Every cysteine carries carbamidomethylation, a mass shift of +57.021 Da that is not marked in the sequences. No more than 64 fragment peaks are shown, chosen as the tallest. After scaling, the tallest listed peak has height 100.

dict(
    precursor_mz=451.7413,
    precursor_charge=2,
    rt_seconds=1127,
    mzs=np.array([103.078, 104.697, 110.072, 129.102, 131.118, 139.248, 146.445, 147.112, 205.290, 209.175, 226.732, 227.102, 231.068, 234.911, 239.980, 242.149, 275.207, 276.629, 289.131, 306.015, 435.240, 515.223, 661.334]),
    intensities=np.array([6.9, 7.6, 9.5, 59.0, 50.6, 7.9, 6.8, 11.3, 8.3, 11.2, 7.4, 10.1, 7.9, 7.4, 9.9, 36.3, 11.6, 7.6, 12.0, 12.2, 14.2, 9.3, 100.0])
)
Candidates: {"LQPECKK": "95%"}
Molecular formula: C38H67N11O12S; Calculated mass: 901.4691 Da; Precursor error: -1.2 ppm; Backbone bonds with an ion: 4 of 6; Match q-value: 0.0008; Taxon: Homo sapiens; Precursor neutral mass: 901.468 Da; Residues the ladder does not order: L1-Q2, P3-E4
Explained peaks:
* 129.10 = y1-H2O
* 147.11 = y1
* 227.10 = int. PE
* 242.15 = b2
* 275.21 = y2
* 289.13 = int. CK
* 435.24 = y3
* 515.22 = int. PECK
* 661.33 = y5

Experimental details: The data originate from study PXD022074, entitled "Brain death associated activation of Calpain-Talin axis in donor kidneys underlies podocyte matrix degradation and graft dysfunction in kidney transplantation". The sample under study is from Homo sapiens. Sample conditions: run type: fraction series; material: kidney cortex biopsy, pooled; fraction: gel slice 06. Proteins were cut into peptides with trypsin. The mass spectrometer was Q Exactive HF.